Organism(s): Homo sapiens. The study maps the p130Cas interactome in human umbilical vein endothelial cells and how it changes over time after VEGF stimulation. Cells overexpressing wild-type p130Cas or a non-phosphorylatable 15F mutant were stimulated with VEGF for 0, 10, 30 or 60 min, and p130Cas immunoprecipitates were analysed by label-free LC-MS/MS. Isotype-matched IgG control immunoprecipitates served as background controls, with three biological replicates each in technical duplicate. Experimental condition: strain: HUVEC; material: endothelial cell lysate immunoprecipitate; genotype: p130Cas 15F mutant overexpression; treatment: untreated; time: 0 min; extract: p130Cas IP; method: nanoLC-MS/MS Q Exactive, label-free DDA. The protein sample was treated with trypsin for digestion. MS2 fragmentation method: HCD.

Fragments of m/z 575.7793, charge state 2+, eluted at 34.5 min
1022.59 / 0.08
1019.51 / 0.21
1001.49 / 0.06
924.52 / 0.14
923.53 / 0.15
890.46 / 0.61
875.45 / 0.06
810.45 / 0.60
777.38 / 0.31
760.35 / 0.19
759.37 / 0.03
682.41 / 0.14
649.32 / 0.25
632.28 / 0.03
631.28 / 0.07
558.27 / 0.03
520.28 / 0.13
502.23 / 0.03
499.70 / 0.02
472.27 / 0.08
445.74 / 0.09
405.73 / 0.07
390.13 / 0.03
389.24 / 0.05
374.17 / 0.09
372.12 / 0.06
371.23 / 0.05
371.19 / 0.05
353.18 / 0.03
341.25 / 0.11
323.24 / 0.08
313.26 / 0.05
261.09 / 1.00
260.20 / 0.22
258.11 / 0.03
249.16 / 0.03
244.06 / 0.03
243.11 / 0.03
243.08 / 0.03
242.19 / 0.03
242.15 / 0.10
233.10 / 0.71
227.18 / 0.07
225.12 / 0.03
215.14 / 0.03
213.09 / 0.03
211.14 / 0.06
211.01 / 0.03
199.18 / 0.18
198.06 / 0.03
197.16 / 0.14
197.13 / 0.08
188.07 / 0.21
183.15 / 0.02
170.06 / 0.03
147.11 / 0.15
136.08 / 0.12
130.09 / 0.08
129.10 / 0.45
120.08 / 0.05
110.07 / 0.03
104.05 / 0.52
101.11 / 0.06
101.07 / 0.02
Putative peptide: MEIQEMQ(+0.98)LK
Confidence in the match: 0.50
Other candidates: MELQEMQ(+0.98)LK, probability 0.50
I/L variants: identical fragment masses.
Precursor neutral mass: 1149.544 Da
Interpreted peaks (top candidate):
ion	m/z
Q immonium	101.07
K immonium	101.11
M immonium	104.05
y1-18	129.10
y1-17	130.09
y1	147.11
a2	233.10
IQ internal	242.15
y2-18	242.19
b2-18	243.08
QE internal	258.11
y2	260.20
b2	261.09
EIQ-18 internal	353.18
EIQ internal	371.19
y3-18	371.23
EMQ(+0.98)-18 internal	372.12
b3	374.17
y3	389.24
EMQ(+0.98) internal	390.13
y7^2	445.74
b4	502.23
y4	520.28
y5	649.32
y6-18	759.37
y6-17	760.35
y6	777.38
y7	890.46
y8	1019.51